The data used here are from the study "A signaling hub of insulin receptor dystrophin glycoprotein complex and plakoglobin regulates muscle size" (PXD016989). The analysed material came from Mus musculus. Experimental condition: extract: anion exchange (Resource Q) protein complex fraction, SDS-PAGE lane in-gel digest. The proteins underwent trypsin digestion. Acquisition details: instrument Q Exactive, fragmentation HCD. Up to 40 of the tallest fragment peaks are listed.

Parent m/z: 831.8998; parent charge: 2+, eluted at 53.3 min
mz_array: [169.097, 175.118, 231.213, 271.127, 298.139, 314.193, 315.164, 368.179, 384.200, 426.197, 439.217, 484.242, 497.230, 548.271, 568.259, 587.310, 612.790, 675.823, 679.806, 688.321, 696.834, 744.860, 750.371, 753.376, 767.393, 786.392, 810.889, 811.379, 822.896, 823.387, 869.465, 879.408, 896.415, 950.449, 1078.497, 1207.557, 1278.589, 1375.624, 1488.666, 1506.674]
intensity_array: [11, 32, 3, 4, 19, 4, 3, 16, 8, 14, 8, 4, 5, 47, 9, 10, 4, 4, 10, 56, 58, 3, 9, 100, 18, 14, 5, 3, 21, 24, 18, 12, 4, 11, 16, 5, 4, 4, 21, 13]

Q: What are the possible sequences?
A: [Formyl]-ELPAEQAEYC[Carbamidomethyl]IRR
Assignment confidence: fairly confident
Alternative assignments: none close

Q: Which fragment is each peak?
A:
169.10,int PA
175.12,y(1)
271.13,b(2)
298.14,int PAE
314.19,y(2)-NH3
368.18,b(3)
426.20,int PAEQ
439.22,b(4)
484.24,y(7) 2+
497.23,int PAEQA
548.27,y(8) 2+
568.26,b(5)
587.31,y(4)-NH3
612.79,y(9) 2+
688.32,y(11)-NH3 2+
696.83,y(11) 2+
744.86,y(12)-NH3 2+
750.37,y(5)-NH3
753.38,y(12) 2+
767.39,y(5)
822.90,p-H2O 2+
823.39,p-NH3 2+
879.41,y(6)-NH3
950.45,y(7)-NH3
1078.50,y(8)-NH3
1207.56,y(9)-NH3
1278.59,y(10)-NH3
1375.62,y(11)-NH3
1488.67,b(12)

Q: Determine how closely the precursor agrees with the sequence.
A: The calculated value is m/z 831.8989, and the resulting error is +1.1 ppm.

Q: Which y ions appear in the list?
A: y1, y5, y7, y8, y9, y11 and y12.

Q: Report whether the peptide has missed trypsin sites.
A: 1 found, after R12.